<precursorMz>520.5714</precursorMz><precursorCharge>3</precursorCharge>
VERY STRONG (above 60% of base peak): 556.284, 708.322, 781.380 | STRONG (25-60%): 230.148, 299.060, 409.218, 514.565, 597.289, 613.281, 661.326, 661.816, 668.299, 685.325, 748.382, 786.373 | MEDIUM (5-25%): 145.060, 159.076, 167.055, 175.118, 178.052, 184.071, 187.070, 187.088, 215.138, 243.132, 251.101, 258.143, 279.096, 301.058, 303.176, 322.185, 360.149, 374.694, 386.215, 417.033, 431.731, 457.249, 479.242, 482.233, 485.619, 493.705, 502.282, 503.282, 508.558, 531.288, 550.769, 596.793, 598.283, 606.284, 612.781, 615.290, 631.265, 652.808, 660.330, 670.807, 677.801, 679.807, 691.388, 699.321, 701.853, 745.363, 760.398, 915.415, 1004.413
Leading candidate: GSGEEK[+57.0215]ETEFSFR
Chance of being right: 70%
Alternative assignments: GSGEE[+57.0215]KETEFSFR - 10%; GSGEEKE[+57.0215]TEFSFR - 5%
Localization is not certain.
Explained peaks (top candidate):
m/z 175.118: y1
m/z 322.185: y2
m/z 409.218: y3
m/z 556.284: y4
m/z 685.325: y5
m/z 786.373: y6
m/z 915.415: y7
m/z 550.769: y8²⁺
m/z 615.290: y9²⁺
m/z 679.807: y10²⁺
m/z 708.322: y11²⁺
m/z 145.060: b2
m/z 1004.413: b9
m/z 668.299: y5-NH3
m/z 606.284: y9-H2O²⁺
m/z 670.807: y10-H2O²⁺
m/z 699.321: y11-H2O²⁺
m/z 184.071: b3-H2O
m/z 493.705: b9-H2O²⁺
m/z 514.565: precursor-H2O³⁺
m/z 159.076: GE-CO internal
m/z 187.070: GE internal

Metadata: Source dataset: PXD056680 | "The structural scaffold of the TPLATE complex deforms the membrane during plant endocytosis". The biological material was derived from Arabidopsis thaliana. Proteolysis was carried out with trypsin.